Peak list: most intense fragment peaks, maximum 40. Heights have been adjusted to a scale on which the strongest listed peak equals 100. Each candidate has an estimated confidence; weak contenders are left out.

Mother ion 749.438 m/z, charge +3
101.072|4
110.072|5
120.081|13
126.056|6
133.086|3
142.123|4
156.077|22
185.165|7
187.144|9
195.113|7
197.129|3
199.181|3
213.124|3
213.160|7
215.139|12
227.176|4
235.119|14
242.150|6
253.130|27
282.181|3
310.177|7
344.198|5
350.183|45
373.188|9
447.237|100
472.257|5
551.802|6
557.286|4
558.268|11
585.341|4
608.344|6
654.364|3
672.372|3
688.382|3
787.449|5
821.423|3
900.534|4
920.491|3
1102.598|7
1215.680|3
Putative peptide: LTFSPFQVLSLLLVLQPPPH (prob. 0.99)
PTMs: none
Elemental formula: C110H172N24O26
Calculated monoisotopic mass: 2245.2875 Da
Explained intensity: 89%
Protein match: Alpha-mannosidase 2C1 (MAN2C1, Q9NTJ4)
Fragment assignments:
101.072,Imm-Q
110.072,Imm-H
120.081,Imm-F
156.077,y(1)
185.165,internal VL-CO
187.144,a(2)
195.113,internal PP
197.129,b(2)-H2O
199.181,internal LL-CO
213.160,internal VL
215.139,b(2)
227.176,internal LL
235.119,y(2)-H2O
242.150,internal LQ
253.130,y(2)
344.198,b(3)-H2O
350.183,y(3)
373.188,internal PFQ
447.237,y(4)
472.257,internal PFQV
558.268,y(5)-NH3
585.341,internal PFQVL
672.372,internal PFQVLS
688.382,y(6)
787.449,y(7)
821.423,b(7)
900.534,y(8)
920.491,b(8)
1102.598,b(10)-H2O
1215.680,b(11)-H2O

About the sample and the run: The biological material was derived from Homo sapiens. Sample conditions: strain: U2OS; material: cells; treatment: MG132 (proteasome inhibitor); dose: 10 µM; time: 4 h; medium: DMEM with 10% fetal bovine serum; extract: diGly (K-ε-GG) antibody enrichment; fraction: pool P1. Digestion of the proteins employed trypsin. Setup: Q Exactive, HCD.